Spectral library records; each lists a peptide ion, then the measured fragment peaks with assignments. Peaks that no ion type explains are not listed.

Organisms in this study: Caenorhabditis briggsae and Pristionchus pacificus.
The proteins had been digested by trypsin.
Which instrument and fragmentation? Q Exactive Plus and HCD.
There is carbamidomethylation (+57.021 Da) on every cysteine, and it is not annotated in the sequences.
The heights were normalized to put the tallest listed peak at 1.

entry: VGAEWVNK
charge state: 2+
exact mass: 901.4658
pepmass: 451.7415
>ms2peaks
[72.082] 1.00 "imm(V)"
[84.045] 0.02 "imm(E-H2O)"
[84.081] 0.04 "imm(K-NH3)"
[87.056] 0.01 "imm(N)"
[101.072] 0.02 "internal-GA-CO"
[102.056] 0.03 "imm(E)"
[129.066] 0.02 "internal-GA"
[129.103] 0.14 "a2"
[130.086] 0.02 "y1-NH3"
[147.113] 0.05 "y1"
[157.097] 0.22 "b2"
[159.091] 0.02 "imm(W)"
[173.092] 0.03 "internal-AE-CO"
[201.087] 0.03 "internal-AE"
[228.134] 0.04 "b3"
[244.129] 0.02 "y2-NH3"
[258.109] 0.02 "internal-GAE"
[261.156] 0.10 "y2"
[357.177] 0.01 "b4"
[360.225] 0.04 "y3"
[387.167] 0.02 "internal-AEW"
[444.185] 0.02 "internal-GAEW"
[543.257] 0.03 "b5"
[546.305] 0.07 "y4"
[675.344] 0.05 "y5"
[746.384] 0.09 "y6"
[803.405] 0.34 "y7"
//
Match confidence: confident

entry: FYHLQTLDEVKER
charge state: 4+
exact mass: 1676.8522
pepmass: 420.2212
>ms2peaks
[120.081] 1.00 "imm(F)"
[136.076] 0.11 "imm(Y)"
[175.119] 0.09 "y1"
[201.123] 0.07 "internal-LD-CO"
[216.633] 0.02 "y3++"
[229.119] 0.03 "internal-LD"
[242.151] 0.03 "internal-LQ"
[245.077] 0.03 "internal-DE"
[266.166] 0.11 "y4++"
[273.134] 0.04 "internal-YH-CO"
[283.145] 0.03 "a2"
[301.129] 0.17 "internal-YH"
[304.161] 0.08 "y2"
[321.681] 0.10 "y5-H2O++"
[330.688] 0.03 "y5++"
[379.206] 0.05 "internal-HLQ"
[388.201] 0.10 "y6++"
[414.214] 0.04 "internal-YHL"
[415.964] 0.04 "precursor-NH3++++"
[416.214] 0.03 "precursor-NH3++++ isotope"
[432.257] 0.16 "y3"
[444.742] 0.07 "y7++"
[448.199] 0.10 "b3"
[456.581] 0.19 "y11+++"
[495.267] 0.11 "y8++"
[510.936] 0.29 "y12+++"
[531.325] 0.07 "y4"
[550.295] 0.04 "y9-H2O++"
[550.785] 0.09 "y9-NH3++"
[559.299] 0.04 "y9++"
[606.828] 0.03 "y10-H2O++"
[615.839] 0.13 "y10++"
[660.367] 0.05 "y5"
[775.394] 0.14 "y6"
[989.529] 0.04 "y8"
//
Match confidence: confident

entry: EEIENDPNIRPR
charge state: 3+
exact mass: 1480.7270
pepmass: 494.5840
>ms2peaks
[175.119] 0.05 "y1"
[213.087] 0.06 "internal-DP"
[215.139] 0.07 "internal-EI-CO"
[231.098] 0.11 "a2"
[241.082] 0.08 "b2-H2O"
[243.133] 0.06 "internal-EI"
[259.092] 0.11 "b2"
[272.172] 0.04 "y2"
[354.165] 0.04 "b3-H2O"
[368.216] 0.03 "y6-NH3++"
[376.730] 1.00 "y6++"
[408.556] 0.03 "y10+++"
[434.244] 0.09 "y7++"
[491.265] 0.38 "y8++"
[546.782] 0.17 "y9-H2O++"
[555.787] 0.64 "y9++"
[612.329] 0.30 "y10++"
[752.448] 0.02 "y6"
//
Match confidence: confident